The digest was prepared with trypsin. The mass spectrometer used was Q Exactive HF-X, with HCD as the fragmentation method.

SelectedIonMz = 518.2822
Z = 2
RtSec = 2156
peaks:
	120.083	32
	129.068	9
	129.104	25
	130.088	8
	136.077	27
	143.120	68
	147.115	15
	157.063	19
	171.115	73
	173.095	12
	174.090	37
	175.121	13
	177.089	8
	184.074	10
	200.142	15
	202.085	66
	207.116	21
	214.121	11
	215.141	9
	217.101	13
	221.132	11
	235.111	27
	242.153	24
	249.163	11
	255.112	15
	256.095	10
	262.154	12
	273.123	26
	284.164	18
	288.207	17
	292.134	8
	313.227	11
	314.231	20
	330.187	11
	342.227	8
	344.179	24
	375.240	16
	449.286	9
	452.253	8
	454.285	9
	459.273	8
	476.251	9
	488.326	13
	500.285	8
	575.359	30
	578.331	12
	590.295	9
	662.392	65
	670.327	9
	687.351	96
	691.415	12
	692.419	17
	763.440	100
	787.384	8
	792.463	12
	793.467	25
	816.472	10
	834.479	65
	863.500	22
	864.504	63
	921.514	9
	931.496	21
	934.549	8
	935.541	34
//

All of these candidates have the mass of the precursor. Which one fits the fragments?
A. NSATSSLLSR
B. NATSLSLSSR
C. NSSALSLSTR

A, that is, NSATSSLLSR. Number of matched b and y ions: 11 for A, 4 for B and 4 for C.

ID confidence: very strong
Peak identities:
175.12 y1
262.15 y2
375.24 y3
488.33 y4
575.36 y5
662.39 y6
763.44 y7
834.48 y8
921.51 y9
202.09 b2
273.12 b3
816.47 y8-H2O
452.25 y9-H2O²⁺
184.07 b2-H2O
255.11 b3-H2O
256.10 b3-NH3
174.09 a2